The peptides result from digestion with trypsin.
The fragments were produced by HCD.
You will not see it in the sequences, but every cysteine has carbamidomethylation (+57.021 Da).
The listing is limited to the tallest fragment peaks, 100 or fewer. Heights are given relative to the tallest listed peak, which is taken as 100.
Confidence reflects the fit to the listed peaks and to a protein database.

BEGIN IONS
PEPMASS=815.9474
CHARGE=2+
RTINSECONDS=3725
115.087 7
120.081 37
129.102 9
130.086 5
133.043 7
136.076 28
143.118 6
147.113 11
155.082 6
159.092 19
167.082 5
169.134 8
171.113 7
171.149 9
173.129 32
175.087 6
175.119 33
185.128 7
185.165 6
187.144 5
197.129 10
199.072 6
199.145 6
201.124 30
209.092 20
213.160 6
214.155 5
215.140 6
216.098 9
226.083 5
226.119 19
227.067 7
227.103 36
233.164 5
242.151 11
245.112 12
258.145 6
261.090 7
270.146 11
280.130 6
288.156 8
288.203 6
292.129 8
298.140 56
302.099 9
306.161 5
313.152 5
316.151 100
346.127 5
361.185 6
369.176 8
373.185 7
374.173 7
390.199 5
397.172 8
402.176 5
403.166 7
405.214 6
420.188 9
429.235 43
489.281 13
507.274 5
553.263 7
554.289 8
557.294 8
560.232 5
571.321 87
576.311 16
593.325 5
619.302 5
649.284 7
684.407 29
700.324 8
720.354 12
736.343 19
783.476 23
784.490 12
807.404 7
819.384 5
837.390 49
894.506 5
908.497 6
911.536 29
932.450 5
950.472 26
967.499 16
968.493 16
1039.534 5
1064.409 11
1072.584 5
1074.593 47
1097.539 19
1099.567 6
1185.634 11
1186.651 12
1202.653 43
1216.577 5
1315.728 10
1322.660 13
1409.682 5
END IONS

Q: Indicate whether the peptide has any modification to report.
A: Yes, modified as follows: acetylation on the N-terminus.

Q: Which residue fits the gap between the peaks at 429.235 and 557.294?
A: Gap: 128.059 | Match: glutamine (Q) | Residue mass: 128.059

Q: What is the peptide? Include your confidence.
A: [Acetyl]-TTAIQYQVIPLADR
ID confidence: almost certain, 99%

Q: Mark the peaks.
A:
* 175.12 = y1
* 361.19 = y3
* 571.32 = y5
* 684.41 = y6
* 783.48 = y7
* 911.54 = y8
* 1074.59 = y9
* 1202.65 = y10
* 1315.73 = y11
* 245.11 = b2
* 316.15 = b3
* 429.24 = b4
* 557.29 = b5
* 720.35 = b6
* 554.29 = y5-NH3
* 894.51 = y8-NH3
* 1185.63 = y10-NH3
* 593.33 = y10-NH3^2+
* 227.10 = b2-H2O
* 298.14 = b3-H2O
* 288.16 = a3
* 185.13 = internal-AI
* 185.17 = internal-VI-CO
* 213.16 = internal-VI
* 214.16 = internal-IQ-CO
* 242.15 = internal-IQ
* 292.13 = internal-QY
* 405.21 = internal-IQY
* 420.19 = internal-QYQ
* 136.08 = imm Y
Probable co-eluting peptide: EDGLYAIGGCSPQFLTCSGGISR, 3+, precursor 815.71. Ions: b3 302.10, y5 489.28, y6 576.31, b6 649.28, y7 736.34, b8 819.38, y8 837.39, y9 950.47, y10 1097.54, y12 1322.66, y13 1409.68